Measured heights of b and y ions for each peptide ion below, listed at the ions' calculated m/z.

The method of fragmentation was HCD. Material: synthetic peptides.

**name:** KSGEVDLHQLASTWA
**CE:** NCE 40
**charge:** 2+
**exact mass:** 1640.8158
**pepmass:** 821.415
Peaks
(216.13 93) <b2>;(273.16 20) <b3>;(276.13 322) <y2>;(377.18 21) <y3>;(402.20 75) <b4>;(433.72 450) <b8++>;
(497.75 999) <b9++>;(501.27 109) <b5>;(535.25 12) <y5>;(554.29 184) <b10++>;(589.81 92) <b11++>;(616.29 307) <b6>;
(633.33 44) <b12++>;(729.38 364) <b7>;(757.37 14) <y14++>;(866.44 674) <b8>;(994.50 134) <b9>;(1107.58 55) <b10>;
(1178.62 44) <b11>
//

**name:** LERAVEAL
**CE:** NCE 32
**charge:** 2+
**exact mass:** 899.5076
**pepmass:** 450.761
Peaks
(132.10 575) <y1>;(203.14 237) <y2>;(235.64 13) <b4++>;(243.13 36) <b2>;(285.17 17) <b5++>;(332.18 4) <y3>;
(349.70 31) <b6++>;(385.21 5) <b7++>;(399.24 88) <b3>;(470.27 99) <b4>;(569.34 245) <b5>;(658.39 51) <y6>;
(698.38 999) <b6>;(769.42 397) <b7>;(787.43 58) <y7>
//

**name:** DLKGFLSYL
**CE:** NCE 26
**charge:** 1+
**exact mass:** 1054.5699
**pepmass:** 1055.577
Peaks
(229.12 12) <b2>;(295.17 29) <y2>;(357.21 57) <b3>;(382.20 60) <y3>;(414.23 164) <b4>;(495.28 26) <y4>;
(561.30 567) <b5>;(642.35 30) <y5>;(674.39 999) <b6>;(699.37 111) <y6>;(761.42 585) <b7>;(827.47 383) <y7>;
(924.48 760) <b8>;(940.55 270) <y8>
//

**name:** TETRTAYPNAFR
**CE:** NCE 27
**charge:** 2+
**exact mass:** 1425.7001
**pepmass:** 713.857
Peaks
(175.12 138) <y1>;(231.10 33) <b2>;(488.25 39) <b4>;(517.75 18) <b9++>;(548.29 23) <y9++>;(553.27 28) <b10++>;
(598.81 999) <y10++>;(604.32 112) <y5>;(660.33 37) <b6>;(767.38 56) <y6>;(823.39 101) <b7>;(838.42 49) <y7>;
(939.47 94) <y8>;(1034.49 35) <b9>;(1105.53 34) <b10>;(1252.60 86) <b11>
//

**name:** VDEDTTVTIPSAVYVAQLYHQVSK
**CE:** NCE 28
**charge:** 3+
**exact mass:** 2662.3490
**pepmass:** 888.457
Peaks
(147.11 30) <y1>;(215.10 189) <b2>;(234.14 60) <y2>;(333.21 29) <y3>;(344.15 88) <b3>;(459.17 134) <b4>;
(461.27 48) <y4>;(537.29 14) <y9++>;(560.22 94) <b5>;(598.33 67) <y5>;(661.27 64) <b6>;(668.36 19) <y11++>;
(753.41 16) <y13++>;(760.34 41) <b7>;(761.39 77) <y6>;(796.93 18) <y14++>;(845.45 999) <y15++>;(874.48 43) <y7>;
(901.99 187) <y16++>;(952.52 493) <y17++>;(1002.05 229) <y18++>;(1002.54 293) <y8>;(1052.58 132) <y19++>;(1073.57 123) <y9>;
(1103.10 53) <y20++>;(1160.61 40) <y21++>;(1172.64 57) <y10>;(1215.61 33) <b22++>;(1225.13 27) <y22++>;(1335.71 94) <y11>;
(1434.77 40) <y12>;(1689.90 128) <y15>
//

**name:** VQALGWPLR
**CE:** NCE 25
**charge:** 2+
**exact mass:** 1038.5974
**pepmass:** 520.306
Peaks
(175.12 20) <y1>;(228.13 548) <b2>;(286.17 2) <y4++>;(288.20 8) <y2>;(299.17 316) <b3>;(371.22 6) <y6++>;
(385.26 201) <y3>;(406.74 6) <y7++>;(412.26 61) <b4>;(469.28 19) <b5>;(470.77 82) <y8++>;(571.34 91) <y4>;
(628.36 432) <y5>;(655.36 32) <b6>;(741.44 270) <y6>;(752.41 2) <b7>;(812.48 999) <y7>;(865.49 3) <b8>;
(940.54 26) <y8>
//

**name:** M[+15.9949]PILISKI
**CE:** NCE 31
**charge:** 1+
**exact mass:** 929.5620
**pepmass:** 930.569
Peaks
(245.10 459) <b2>;(260.20 89) <y2>;(347.23 258) <y3>;(358.18 798) <b3>;(460.31 222) <y4>;(471.26 999) <b4>;
(573.40 274) <y5>;(584.35 475) <b5>;(671.38 129) <b6>;(783.53 97) <y7>;(799.47 92) <b7>
//